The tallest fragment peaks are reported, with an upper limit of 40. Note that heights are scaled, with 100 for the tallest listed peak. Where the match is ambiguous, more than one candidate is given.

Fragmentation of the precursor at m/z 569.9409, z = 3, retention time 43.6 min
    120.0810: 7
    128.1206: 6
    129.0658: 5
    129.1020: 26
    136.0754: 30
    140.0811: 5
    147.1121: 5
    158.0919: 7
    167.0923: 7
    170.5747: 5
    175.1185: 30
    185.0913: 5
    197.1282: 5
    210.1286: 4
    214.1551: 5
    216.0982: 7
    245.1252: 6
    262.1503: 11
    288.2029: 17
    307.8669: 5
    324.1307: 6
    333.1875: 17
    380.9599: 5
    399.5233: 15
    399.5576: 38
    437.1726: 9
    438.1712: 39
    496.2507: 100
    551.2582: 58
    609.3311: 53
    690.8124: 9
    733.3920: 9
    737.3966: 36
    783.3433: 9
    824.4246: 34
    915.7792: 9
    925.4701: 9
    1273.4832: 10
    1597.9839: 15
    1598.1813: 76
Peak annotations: 175.1185 is y_1 +R; 262.1503 is y_2 +S; 333.1875 is y_3 +A; 496.2507 is y_4 +Y; 609.3311 is y_5 +I; 737.3966 is y_6 +Q; 824.4246 is y_7 +S; 925.4701 is y_8 +T; 324.1307 is b_3 +DAH; 438.1712 is b_4 +N; 551.2582 is b_5 +L; 783.3433 is b_7 +MT; 158.0919 is y_1-NH3; 245.1252 is y_2-NH3; 216.0982 is int SQ; 136.0754 is Imm-Y
Sequences that fit:
  DAHNLMTTSQIYASR (prob. 99%)
PTMs: none | Formula: C71H114N22O25S | Theoretical neutral mass: 1706.8046 Da | Mass error: -2.2 ppm | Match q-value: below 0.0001 | Protein match: Proteasome assembly chaperone 2 (G4V7G3) | Neutral mass: 1706.801 Da

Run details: In terms of species, the sample is from Schistosoma mansoni. Protease for the digest: trypsin. Mass spectrometer: Q Exactive HF.